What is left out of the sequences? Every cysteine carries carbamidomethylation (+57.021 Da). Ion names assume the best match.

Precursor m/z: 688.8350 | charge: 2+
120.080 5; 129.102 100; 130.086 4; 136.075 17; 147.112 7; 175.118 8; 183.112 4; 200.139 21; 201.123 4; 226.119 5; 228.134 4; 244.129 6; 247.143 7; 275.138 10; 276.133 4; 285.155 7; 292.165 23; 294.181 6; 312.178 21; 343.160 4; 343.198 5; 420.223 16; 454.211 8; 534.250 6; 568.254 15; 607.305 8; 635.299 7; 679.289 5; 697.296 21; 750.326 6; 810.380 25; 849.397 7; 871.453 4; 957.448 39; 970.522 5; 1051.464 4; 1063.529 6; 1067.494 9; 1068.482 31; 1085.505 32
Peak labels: 120.080 = immonium F | 129.102 = y1-18 | 130.086 = y1-17 | 136.075 = immonium Y | 147.112 = y1 | 275.138 = b2-17 | 276.133 = internal QF | 292.165 = b2 | 294.181 = y2 | 420.223 = b3 | 454.211 = y3 | 534.250 = y8-18(2+) | 568.254 = y4 | 607.305 = y9(2+) | 679.289 = y5-18 | 697.296 = y5 | 810.380 = y6 | 957.448 = y7 | 1067.494 = y8-18 | 1068.482 = y8-17 | 1085.505 = y8
ID: YKQFIENCFK
Certainty: 0.99
Theoretical neutral mass: 1375.6595 Da | Backbone bonds with an ion: 9 of 9 | Protein match: Pseudouridine synthase (Fjoh_2620, A5FGL6) | Residues: 285-294 | Precursor neutral mass: 1375.655 Da
Looks chimeric with: NIDLYDHETIVDAHDHR, 3+, precursor 688.32. Ions: 175.118 = y1 | 228.134 = b2 | 312.178 = y2 | 343.160 = b3 | 635.299 = y5 | 750.326 = y6 | 849.397 = y7 | 1063.529 = y9

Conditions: organism=Flavobacterium johnsoniae UW101. Conditions of this sample: strain: UW101; extract: SDS-PAGE gel bands, trypsin digest. Peptides were generated by digestion with trypsin. Spectra were acquired on Orbitrap Fusion Lumos.